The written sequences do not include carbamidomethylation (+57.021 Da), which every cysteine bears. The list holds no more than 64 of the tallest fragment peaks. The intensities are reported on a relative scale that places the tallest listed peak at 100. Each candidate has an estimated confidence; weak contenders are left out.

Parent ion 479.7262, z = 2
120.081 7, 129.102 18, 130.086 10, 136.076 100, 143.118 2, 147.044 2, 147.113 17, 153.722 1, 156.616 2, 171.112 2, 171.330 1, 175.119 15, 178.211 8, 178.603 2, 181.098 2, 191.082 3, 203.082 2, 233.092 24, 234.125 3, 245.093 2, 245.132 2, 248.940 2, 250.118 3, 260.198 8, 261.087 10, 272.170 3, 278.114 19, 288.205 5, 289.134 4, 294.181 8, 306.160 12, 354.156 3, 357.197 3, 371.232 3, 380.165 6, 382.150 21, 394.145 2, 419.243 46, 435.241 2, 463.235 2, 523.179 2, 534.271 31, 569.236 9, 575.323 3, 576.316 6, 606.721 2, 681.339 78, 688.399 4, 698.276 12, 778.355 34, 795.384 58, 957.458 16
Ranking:
1. YNFDMIR [99%]
PTMs: none
Formula: C43H63N11O12S
Calculated mass: 957.4378 Da
Share of listed intensity explained: 64%
Bond coverage: 6 of 6
Neutral mass: 957.438 Da
Order not shown by the fragments: none
Ion assignments: 120.081: imm F; 136.076: imm Y; 175.119: y1; 245.132: internal-MI; 250.118: a2; 261.087: b2-NH3; 278.114: b2; 288.205: y2; 394.145: internal-FDM; 419.243: y3; 523.179: b4-NH3; 534.271: y4; 681.339: y5; 778.355: y6-NH3; 795.384: y6

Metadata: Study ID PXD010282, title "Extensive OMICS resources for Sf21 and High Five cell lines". Organisms in this study: Spodoptera frugiperda and Trichoplusia ni. Sample conditions: strain: High Five; material: cells; extract: tryptic peptides, high pH reversed-phase prefractionated; method: MaxQuant Andromeda peak list, HCD FTMS. Enzyme used for proteolysis: trypsin. Where isotope peaks gave a fragment's charge, it was converted to its singly charged m/z.